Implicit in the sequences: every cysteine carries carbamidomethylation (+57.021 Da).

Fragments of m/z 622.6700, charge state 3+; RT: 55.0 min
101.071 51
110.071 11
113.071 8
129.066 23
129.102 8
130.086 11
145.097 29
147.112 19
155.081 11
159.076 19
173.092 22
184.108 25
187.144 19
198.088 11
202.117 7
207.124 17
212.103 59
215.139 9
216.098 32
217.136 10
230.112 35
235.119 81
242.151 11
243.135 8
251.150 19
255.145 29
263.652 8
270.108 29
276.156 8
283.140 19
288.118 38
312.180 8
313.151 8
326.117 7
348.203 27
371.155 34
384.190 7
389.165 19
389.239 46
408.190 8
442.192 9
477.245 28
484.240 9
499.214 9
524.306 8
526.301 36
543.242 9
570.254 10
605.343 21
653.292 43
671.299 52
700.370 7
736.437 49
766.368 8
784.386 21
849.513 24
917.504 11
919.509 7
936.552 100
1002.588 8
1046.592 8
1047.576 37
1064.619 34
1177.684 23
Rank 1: AGTATDATIQSLLPHLEK
Est. probability: 99%
Competing matches: -
PTMs: none
Formula: C81H136N22O28
Calculated mass: 1864.9894 Da
Error: -0.7 ppm
Bonds covered: 12 of 17
Measured neutral mass: 1864.988 Da
Stretches of unproven order: A1-G2, A4-T8
Peak assignments:
101.071 51 a2
110.071 11 imm(H)
113.071 8 none
129.066 23 b2
129.102 8 y1-H2O
130.086 11 y1-NH3
145.097 29 TA-CO internal
147.112 19 y1
155.081 11 TA-H2O internal
159.076 19 GT internal
173.092 22 TA internal
184.108 25 none
187.144 19 TI-CO internal
198.088 11 QS-H2O internal
202.117 7 a3
207.124 17 PH-CO internal
212.103 59 b3-H2O
215.139 9 TI internal
216.098 32 QS internal
217.136 10 none
230.112 35 b3
235.119 81 PH internal
242.151 11 IQ internal
243.135 8 LE internal
251.150 19 HL internal
255.145 29 none
263.652 8 y4^2
270.108 29 ATD-H2O internal
276.156 8 y2
283.140 19 b4-H2O
288.118 38 ATD internal
312.180 8 y5^2
313.151 8 none
326.117 7 none
348.203 27 LPH internal
371.155 34 none
384.190 7 b5-H2O
389.165 19 TATD internal
389.239 46 y3
408.190 8 none
442.192 9 none
477.245 28 PHLE internal
484.240 9 none
499.214 9 b6-H2O
524.306 8 none
526.301 36 y4
543.242 9 none
570.254 10 b7-H2O
605.343 21 y5-H2O
653.292 43 none
671.299 52 b8-H2O
700.370 7 none
736.437 49 y6
766.368 8 none
784.386 21 b9-H2O
849.513 24 y7
917.504 11 none
919.509 7 none
936.552 100 y8
1002.588 8 none
1046.592 8 y9-H2O
1047.576 37 y9-NH3
1064.619 34 y9
1177.684 23 y10

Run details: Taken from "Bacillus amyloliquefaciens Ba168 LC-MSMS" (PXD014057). Biological source: Bacillus amyloliquefaciens. Sample details: strain: Ba168 (CGMCC 6462); material: culture supernatant proteins; medium: inorganic nitrogen medium (glucose, ammonium sulfate); time: 72 h; extract: ammonium sulfate precipitate, tryptic digest. enzyme=trypsin. Instrument used: Q Exactive.